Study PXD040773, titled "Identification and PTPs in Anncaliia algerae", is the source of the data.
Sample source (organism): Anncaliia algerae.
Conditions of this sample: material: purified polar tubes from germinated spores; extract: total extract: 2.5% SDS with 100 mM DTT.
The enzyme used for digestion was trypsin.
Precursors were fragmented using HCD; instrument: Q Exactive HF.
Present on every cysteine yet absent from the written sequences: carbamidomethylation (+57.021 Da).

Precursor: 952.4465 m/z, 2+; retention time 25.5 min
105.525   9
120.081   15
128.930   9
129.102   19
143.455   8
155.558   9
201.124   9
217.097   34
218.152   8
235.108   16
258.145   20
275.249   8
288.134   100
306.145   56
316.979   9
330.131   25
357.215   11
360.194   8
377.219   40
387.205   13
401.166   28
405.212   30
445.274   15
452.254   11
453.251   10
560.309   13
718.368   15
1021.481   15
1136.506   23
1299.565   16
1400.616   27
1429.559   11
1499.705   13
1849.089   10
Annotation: y4 at 445.27; y5 +D at 560.31; y7 +SA at 718.37; y10 +SSE at 1021.48; y11 +D at 1136.51; y12 +Y at 1299.57; y13 +T at 1400.62; y14 +V at 1499.71; b2 +FS at 235.11; b3 +A at 306.15; b4 +V at 405.21; y1-H2O at 129.10; b2-H2O at 217.10; b3-H2O at 288.13; b4-H2O at 387.21; a4 at 377.22; int(VT) at 201.12; int(SAV) at 258.15; int(SAVV) at 357.22; imm F at 120.08
Match: FSAVVTYDSSESADNAIK (prob. 0.99)
Mods: none | Molecular formula: C82H126N20O32 | Theoretical neutral mass: 1902.8847 Da | Precursor error: -3.3 ppm | Explained intensity: 75% | Backbone bonds with an ion: 10 of 17 | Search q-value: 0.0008 | Taxon: Anncaliia algerae | Neutral mass: 1902.878 Da | Stretches of unproven order: F1-S2, S9-E11, S12-A13, N15-K18